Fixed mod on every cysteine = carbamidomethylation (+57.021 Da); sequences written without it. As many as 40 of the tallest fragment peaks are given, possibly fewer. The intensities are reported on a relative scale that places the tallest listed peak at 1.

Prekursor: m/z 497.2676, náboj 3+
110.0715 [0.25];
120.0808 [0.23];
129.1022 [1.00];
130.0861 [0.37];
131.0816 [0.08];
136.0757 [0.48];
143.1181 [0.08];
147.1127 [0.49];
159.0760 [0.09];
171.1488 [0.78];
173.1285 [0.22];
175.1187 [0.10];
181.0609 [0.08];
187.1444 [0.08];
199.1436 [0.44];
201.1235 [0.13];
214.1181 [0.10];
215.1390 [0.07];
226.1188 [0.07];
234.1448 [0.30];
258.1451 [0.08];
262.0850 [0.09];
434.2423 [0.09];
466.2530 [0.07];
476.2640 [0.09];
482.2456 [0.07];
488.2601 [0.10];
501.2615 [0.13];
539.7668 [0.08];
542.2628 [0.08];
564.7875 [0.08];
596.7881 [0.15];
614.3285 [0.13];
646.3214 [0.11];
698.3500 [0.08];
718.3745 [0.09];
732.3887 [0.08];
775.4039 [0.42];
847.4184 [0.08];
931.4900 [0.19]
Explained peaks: 147.1127 = y1 +K, 234.1448 = y2 +S, 718.3745 = y7, 775.4039 = y8 +G, 931.4900 = y10 +GV, 466.2530 = y10^2, 539.7668 = y11^2 +M[+15.9949], 596.7881 = y12^2 +N, 646.3214 = y13^2 +V, 199.1436 = b2 +VV, 129.1022 = y1-H2O, 130.0861 = y1-NH3, 564.7875 = y12-CH4SO^2, 542.2628 = b5-NH3, 698.3500 = b7-NH3, 171.1488 = a2, 214.1181 = int VN, 262.0850 = int NM[+15.9949]
Proposed sequence: VVVNM[+15.9949]GVGAAARDSK
Est. probability: 90%
Mods: oxidation on M5
Calculated mass: 1488.7719 Da
Error: +6.1 ppm
Intensity explained: 64%
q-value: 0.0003
Observed mass: 1488.781 Da

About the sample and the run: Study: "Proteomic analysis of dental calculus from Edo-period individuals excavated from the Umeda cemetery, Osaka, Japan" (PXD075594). The sample: organism: Homo sapiens; material: dental calculus (archaeological). The peptides result from digestion with trypsin. Precursors were fragmented using HCD; instrument: Q Exactive Plus.